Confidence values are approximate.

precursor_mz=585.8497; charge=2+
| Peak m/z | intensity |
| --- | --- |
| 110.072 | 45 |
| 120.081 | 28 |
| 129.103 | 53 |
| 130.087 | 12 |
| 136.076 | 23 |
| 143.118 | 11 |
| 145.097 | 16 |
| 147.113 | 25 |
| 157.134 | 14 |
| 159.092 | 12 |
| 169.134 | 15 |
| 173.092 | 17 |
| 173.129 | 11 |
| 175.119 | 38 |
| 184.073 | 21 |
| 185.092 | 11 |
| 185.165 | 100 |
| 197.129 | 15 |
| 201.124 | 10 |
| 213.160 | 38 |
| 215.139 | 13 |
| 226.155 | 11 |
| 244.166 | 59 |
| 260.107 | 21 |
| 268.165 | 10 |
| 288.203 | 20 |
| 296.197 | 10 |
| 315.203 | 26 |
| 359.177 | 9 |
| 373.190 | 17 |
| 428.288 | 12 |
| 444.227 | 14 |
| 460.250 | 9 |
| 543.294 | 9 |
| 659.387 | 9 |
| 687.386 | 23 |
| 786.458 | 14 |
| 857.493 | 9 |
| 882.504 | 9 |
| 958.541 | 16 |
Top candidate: VLTAVC(+57.02)VLAPK
Est. probability: 0.99
Not ruled out: none close
Modified residues: carbamidomethylation on C6
Theoretical neutral mass: 1169.6842 Da
Precursor error: +0.5 ppm
Intensity explained: 63%
Cleavages seen: 8 of 10
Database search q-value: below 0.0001
From protein: Uncharacterized protein (NCU03130, Q7SFW5)
Protein positions: 170-180
Species: Neurospora crassa
Order taken from the database: V1-L2, C6-V7
Ions assigned: 185.17 [a(2)+], 244.17 [y(2)+], 129.10 [y(1)-H2O+], 213.16 [b(2)+], 315.20 [y(3)+], 147.11 [y(1)+], 687.39 [y(6)+], 260.11 [internal-VC(+57.02)], 173.09 [internal-TA], 373.19 [internal-C(+57.02)VL], 145.10 [internal-TA-CO], 958.54 [y(9)+], 197.13 [internal-LT-H2O], 444.23 [internal-C(+57.02)VLA], 786.46 [y(7)+], 215.14 [internal-LT], 130.09 [y(1)-NH3+], 428.29 [y(4)+], 226.16 [y(2)-H2O+], 296.20 [b(3)-H2O+], 857.49 [y(8)+], 359.18 [internal-VC(+57.02)V]

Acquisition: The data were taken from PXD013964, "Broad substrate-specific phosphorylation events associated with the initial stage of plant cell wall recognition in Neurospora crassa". Biological source: Neurospora crassa. Sample details: strain: FGSC 2489; genotype: wild type; medium: Vogel's salts, pre-grown on 2% sucrose; treatment: D-galacturonic acid + L-rhamnose; dose: 1 mM each; time: 2 minute. Proteins were proteolysed with trypsin. The peptides were measured on Q Exactive.